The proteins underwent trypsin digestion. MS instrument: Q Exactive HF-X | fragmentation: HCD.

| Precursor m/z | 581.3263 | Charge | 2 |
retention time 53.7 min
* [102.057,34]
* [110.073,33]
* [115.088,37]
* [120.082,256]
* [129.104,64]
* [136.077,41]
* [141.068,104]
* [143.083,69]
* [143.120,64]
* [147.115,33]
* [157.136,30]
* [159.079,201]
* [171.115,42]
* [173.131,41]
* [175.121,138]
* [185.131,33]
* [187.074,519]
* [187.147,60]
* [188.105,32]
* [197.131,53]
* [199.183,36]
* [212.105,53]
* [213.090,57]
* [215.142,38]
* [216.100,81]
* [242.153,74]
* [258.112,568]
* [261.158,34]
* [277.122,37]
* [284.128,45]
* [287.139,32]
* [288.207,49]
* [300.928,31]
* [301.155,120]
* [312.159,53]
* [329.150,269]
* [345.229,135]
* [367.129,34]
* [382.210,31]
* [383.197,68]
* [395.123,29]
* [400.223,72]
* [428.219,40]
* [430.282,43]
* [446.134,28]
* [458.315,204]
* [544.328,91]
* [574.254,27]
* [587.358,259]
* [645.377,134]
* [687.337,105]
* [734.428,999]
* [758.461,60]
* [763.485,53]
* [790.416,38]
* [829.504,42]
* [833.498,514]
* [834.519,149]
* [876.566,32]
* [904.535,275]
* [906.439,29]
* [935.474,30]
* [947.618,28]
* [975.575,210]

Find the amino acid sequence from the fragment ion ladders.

Charge 2+ and m/z 581.3263 put the neutral mass of the precursor at 1160.638 Da.

We read the y series from the C-terminus, starting from water plus a proton (19.018):
y1 175.121: +156.103 = R
y2 288.207: +113.086 = L/I
y3 345.229: +57.022 = G
y4 458.315: +113.086 = L/I
y5 587.358: +129.043 = E
y6 734.428: +147.070 = F
y7 833.498: +99.070 = V
y8 904.535: +71.037 = A
y9 975.575: +71.040 = A
Gap from the last y ion to MH+: 186.07 = a gap that may be W, or A + D, or E + G (this step gives no order)

Start at 1.007 (a proton) and follow the b series from the N-terminus:
b(n) 187.074: +186.067 = a gap that may be W, or A + D, or E + G (this step gives no order)
b(n) 258.112: +71.038 = A
b(n) 329.150: +71.038 = A
b(n) 428.219: +99.069 = V

Reading, N- to C-terminus: <186.067>AAVFELGLR (unresolved stretches are given as masses). L stands for leucine or isoleucine, which have the same mass.

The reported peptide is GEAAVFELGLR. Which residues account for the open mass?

186.067: GE, 186.064 by calculation
Total: 1160.619 Da calculated, 1160.638 Da from the precursor.

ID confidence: very high, 99%
Fragment ions:
  175.121 y1
  288.207 y2
  345.229 y3
  458.315 y4
  587.358 y5
  734.428 y6
  833.498 y7
  904.535 y8
  975.575 y9
  187.074 b2
  258.112 b3
  329.150 b4
  428.219 b5
  159.079 a2
  301.155 a4
  115.088 internal-AA-CO
  143.083 internal-AA
  143.120 internal-AV-CO
  171.115 internal-AV
  242.153 internal-AAV
  277.122 internal-FE
  102.057 Imm-E
  120.082 Imm-F
Likely also present: NTAIYLLINK, 2+, precursor 581.85. Ions: y1 147.115, b2 216.100, y2 261.158, b3 287.139, b4 400.223, y6 763.485, y7 876.566